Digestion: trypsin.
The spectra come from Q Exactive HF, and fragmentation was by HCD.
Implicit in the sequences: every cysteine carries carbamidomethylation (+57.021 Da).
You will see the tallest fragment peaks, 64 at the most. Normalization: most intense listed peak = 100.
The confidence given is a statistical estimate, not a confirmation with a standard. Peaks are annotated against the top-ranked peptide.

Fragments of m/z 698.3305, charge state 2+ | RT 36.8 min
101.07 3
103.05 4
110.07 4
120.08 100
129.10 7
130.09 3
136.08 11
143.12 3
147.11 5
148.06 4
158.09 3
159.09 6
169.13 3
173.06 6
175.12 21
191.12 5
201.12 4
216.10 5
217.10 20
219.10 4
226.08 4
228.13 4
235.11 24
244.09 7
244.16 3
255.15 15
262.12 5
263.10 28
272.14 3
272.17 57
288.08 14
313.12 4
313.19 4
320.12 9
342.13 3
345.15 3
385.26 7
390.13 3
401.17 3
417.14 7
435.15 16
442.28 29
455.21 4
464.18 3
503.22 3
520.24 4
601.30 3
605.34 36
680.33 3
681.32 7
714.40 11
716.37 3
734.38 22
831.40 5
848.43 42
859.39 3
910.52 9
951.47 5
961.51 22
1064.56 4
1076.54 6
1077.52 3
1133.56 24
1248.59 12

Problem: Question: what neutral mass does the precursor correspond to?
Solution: Using (m/z − 1.00728) × 2, the mass is 1394.646 Da.

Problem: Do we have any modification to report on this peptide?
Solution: No modifications to list.

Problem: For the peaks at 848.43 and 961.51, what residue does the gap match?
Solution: It works out to 113.08, which fits leucine or isoleucine (L/I) (residue mass 113.08).

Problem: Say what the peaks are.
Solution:
175.12 → y1 +R
272.17 → y2 +P
385.26 → y3 +I
442.28 → y4 +G
605.34 → y5 +Y
734.38 → y6 +E
848.43 → y7 +N
961.51 → y8 +L
1076.54 → y9 +D
1133.56 → y10 +G
1248.59 → y11 +D
263.10 → b2 +FD
320.12 → b3 +G
435.15 → b4 +D
158.09 → y1-NH3
255.15 → y2-NH3
716.37 → y6-H2O
831.40 → y7-NH3
417.14 → b4-H2O
235.11 → a2
173.06 → int(DG)
216.10 → int(NE-CO)
226.08 → int(NE-H2O)
228.13 → int(LN)
244.09 → int(NE)
288.08 → int(DGD)
401.17 → int(DGDL)
464.18 → int(NEYG)
520.24 → int(LNEY)
120.08 → imm. F
136.08 → imm. Y

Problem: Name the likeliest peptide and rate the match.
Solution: FDGDLNEYGIPR (99%)

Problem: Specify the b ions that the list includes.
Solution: b2, b3 and b4.

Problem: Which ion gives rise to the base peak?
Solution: At m/z 120.08: imm. F, corresponding to the immonium ion of phenylalanine.